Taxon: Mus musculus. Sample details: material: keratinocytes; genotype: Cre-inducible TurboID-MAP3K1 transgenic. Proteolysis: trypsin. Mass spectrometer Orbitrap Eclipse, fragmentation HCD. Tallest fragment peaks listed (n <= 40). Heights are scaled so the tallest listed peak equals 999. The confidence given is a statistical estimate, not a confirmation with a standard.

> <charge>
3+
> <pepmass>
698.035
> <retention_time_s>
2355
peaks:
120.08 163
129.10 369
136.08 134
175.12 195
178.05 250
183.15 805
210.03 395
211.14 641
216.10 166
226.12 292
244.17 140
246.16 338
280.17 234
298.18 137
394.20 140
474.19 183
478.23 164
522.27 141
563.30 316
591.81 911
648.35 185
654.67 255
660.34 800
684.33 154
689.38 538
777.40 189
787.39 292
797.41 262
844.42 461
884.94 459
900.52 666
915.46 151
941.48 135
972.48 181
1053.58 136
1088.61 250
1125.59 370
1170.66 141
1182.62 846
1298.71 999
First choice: IPLSQEEIPLQGH[Carbamidomethyl]AFEAR
Confidence: medium, 70%
Peaks accounted for: y1 +R = 175.12, y2 +A = 246.16, y4 +FE = 522.27, y6 +H[Carbamidomethyl]A = 787.39, y6^2 = 394.20, y7 +G = 844.42, y8 +Q = 972.48, y10 +PL = 1182.62, y10^2 = 591.81, y11^2 +I = 648.35, y13^2 +EE = 777.40, y15^2 +SQ = 884.94, y16^2 +L = 941.48, y17^3 +P = 660.34, b2 +IP = 211.14, b7 = 797.41, y8-NH3^2 = 478.23, b16-NH3^2 = 915.46, a2 = 183.15, SQ internal = 216.10, PLS-H2O internal = 280.17, PLS internal = 298.18, SQEE internal = 474.19, PLSQEE internal = 684.33, imm(F) = 120.08